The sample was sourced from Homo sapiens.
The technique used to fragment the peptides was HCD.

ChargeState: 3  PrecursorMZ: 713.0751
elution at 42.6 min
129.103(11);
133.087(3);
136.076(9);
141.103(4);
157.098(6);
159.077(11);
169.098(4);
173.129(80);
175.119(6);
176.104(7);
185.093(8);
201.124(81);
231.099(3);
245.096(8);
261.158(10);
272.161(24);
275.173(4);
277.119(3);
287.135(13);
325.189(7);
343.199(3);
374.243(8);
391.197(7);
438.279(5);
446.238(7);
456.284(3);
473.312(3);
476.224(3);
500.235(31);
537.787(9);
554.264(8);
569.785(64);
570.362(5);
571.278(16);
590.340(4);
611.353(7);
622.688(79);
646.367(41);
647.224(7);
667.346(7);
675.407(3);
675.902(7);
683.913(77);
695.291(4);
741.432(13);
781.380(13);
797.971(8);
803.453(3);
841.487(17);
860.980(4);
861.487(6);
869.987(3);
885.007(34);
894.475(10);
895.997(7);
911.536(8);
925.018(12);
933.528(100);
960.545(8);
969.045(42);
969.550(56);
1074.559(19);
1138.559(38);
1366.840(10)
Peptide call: SIAPSSLDPSNRKPLTVLNK
Match confidence: 0.99
Monoisotopic mass: 2136.1903 Da
Mass error: +6.2 ppm
Explained intensity: 69%
Backbone bonds with an ion: 10 of 19
From protein: Serine/threonine-protein kinase PLK1 (PLK1, P53350)
Residues: 326-345
Taxon: Homo sapiens
Precursor neutral mass: 2136.203 Da
What each peak is:
129.10: y1-H2O
141.10: AP-CO internal
157.10: PS-CO internal
169.10: AP internal
173.13: a2
185.09: PS internal
201.12: b2
261.16: y2
272.16: b3
374.24: y3
456.28: y4-NH3
473.31: y4
500.24: PSSLD internal
622.69: y17^3+
646.37: y18^3+
675.41: y12-NH3^2+
683.91: y12^2+
741.43: y13^2+
797.97: y14^2+
841.49: y15^2+
885.01: y16^2+
925.02: y17-NH3^2+
933.53: y17^2+
960.55: y18-NH3^2+
969.05: y18^2+
969.55: y18^2+ isotope
1366.84: y12